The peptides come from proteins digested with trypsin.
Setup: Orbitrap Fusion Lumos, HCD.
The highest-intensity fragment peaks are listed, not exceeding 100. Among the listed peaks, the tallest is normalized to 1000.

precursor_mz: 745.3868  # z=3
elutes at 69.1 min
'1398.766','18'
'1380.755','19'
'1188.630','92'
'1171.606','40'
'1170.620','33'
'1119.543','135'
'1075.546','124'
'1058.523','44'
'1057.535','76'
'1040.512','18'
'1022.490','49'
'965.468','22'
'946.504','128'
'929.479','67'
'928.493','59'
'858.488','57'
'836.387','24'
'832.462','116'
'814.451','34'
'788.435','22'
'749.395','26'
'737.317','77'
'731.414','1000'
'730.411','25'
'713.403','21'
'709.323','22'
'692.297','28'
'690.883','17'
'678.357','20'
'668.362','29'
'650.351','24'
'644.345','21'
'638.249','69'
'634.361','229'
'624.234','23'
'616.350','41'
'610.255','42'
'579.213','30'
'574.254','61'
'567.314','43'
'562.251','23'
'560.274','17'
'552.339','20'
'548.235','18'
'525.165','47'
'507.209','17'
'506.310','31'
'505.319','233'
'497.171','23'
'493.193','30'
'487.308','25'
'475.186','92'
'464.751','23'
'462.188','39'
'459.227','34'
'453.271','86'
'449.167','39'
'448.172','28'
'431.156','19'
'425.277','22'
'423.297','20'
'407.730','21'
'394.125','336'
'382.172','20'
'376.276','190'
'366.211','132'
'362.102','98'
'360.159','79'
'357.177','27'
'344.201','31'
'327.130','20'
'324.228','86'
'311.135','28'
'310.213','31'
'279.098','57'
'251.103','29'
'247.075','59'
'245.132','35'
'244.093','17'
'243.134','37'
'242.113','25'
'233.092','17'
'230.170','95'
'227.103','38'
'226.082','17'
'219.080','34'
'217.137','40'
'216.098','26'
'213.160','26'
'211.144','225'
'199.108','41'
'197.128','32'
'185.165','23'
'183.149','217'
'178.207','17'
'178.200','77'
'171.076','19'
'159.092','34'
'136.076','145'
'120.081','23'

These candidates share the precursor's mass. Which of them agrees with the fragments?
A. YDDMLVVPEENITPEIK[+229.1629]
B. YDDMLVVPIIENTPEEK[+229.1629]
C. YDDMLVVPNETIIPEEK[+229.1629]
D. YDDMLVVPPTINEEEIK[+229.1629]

(B)

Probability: 99%
Matched peaks:
m/z 731.41: y4
m/z 394.13: b3
m/z 505.32: y2
m/z 634.36: y3
m/z 211.14: int. PI
m/z 183.15: int. PI-CO
m/z 376.28: y1
m/z 136.08: Y immonium
m/z 366.21: y4 2+
m/z 946.50: y6
m/z 1075.55: y7
m/z 832.46: y5
m/z 362.10: int. DDM
m/z 230.17: tag ion
m/z 475.19: int. DDML
m/z 1188.63: y8
m/z 453.27: int. PIIE
m/z 324.23: int. PII
m/z 360.16: int. DML
m/z 737.32: b6
m/z 1057.54: y7-H2O
m/z 638.25: b5
m/z 929.48: y6-NH3
m/z 928.49: y6-H2O
m/z 247.08: int. DM
m/z 279.10: b2
m/z 525.17: b4
m/z 1058.52: y7-NH3
m/z 567.31: int. PIIEN
m/z 610.26: a5
m/z 199.11: int. TP
m/z 616.35: y3-H2O
m/z 1171.61: y8-NH3
m/z 217.14: int. ML-CO
m/z 227.10: int. PE
m/z 243.13: int. IE
m/z 245.13: int. ML
m/z 814.45: y5-H2O
m/z 219.08: int. DM-CO
m/z 459.23: int. DMLV
m/z 1170.62: y8-H2O
m/z 197.13: int. VP
m/z 310.21: int. VPI
m/z 344.20: int. MLV
m/z 251.10: a2
m/z 668.36: int. PIIENT
m/z 357.18: int. IEN
m/z 213.16: int. LV
m/z 216.10: int. NT
m/z 487.31: y2-H2O
m/z 836.39: b7
m/z 497.17: a4
m/z 185.17: int. LV-CO
m/z 464.75: y6-H2O 2+
m/z 709.32: a6
m/z 713.40: y4-H2O
m/z 407.73: y5-H2O 2+
m/z 423.30: int. VPII
m/z 1380.76: y10-H2O
m/z 1398.77: y10
m/z 690.88: y10-H2O 2+
m/z 244.09: int. EN
m/z 226.08: int. EN-H2O